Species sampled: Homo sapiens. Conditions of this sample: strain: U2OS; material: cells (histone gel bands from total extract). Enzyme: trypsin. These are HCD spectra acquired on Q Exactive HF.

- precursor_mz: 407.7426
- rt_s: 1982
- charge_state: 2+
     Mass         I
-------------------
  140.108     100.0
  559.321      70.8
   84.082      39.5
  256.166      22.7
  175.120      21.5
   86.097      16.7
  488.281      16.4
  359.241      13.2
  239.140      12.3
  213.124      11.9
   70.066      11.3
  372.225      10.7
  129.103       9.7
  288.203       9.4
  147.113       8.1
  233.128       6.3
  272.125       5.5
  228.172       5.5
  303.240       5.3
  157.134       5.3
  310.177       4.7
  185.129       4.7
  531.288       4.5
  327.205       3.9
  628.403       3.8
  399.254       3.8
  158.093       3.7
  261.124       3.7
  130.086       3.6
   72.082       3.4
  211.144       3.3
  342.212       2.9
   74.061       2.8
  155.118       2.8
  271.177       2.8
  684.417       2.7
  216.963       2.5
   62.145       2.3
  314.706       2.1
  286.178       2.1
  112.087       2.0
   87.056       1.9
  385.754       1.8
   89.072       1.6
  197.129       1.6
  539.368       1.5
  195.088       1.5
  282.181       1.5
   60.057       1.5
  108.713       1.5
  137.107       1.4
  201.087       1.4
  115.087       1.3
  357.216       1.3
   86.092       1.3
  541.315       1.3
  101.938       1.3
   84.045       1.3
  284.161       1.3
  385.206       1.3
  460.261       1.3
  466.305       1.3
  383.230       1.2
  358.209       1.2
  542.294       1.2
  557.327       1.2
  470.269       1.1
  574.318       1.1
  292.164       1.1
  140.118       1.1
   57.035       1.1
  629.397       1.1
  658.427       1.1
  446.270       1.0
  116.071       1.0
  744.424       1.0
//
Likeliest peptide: AK[Propionyl]AEAIR
Assignment confidence: 0.90
Competing matches: -
Chemical formula: C35H63N11O11
Calculated mass: 813.4709 Da
Intensity explained: 47%
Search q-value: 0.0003
Protein match: Stomatin-like protein 2, mitochondrial (STOML2, Q9UJZ1)
Location: 253-259
Taxon: Homo sapiens
Order not shown by the fragments: none
Fragment ions:
* 559.321 = y5
* 256.166 = b2
* 175.120 = y1
* 86.097 = immonium L/I
* 488.281 = y4
* 359.241 = y3
* 239.140 = b2-NH3
* 372.225 = y6(2+)
* 288.203 = y2
* 272.125 = internal AEA
* 228.172 = a2
* 157.134 = internal AI-CO
* 310.177 = b3-NH3
* 185.129 = internal AI
* 327.205 = b3
* 158.093 = y1-NH3
* 342.212 = y3-NH3
* 271.177 = y2-NH3
* 112.087 = immonium R-NH3
* 201.087 = internal AE
* 541.315 = y5-H2O
* 84.045 = immonium E-H2O
* 385.206 = internal K[Propionyl]AE
* 542.294 = y5-NH3
* 470.269 = y4-H2O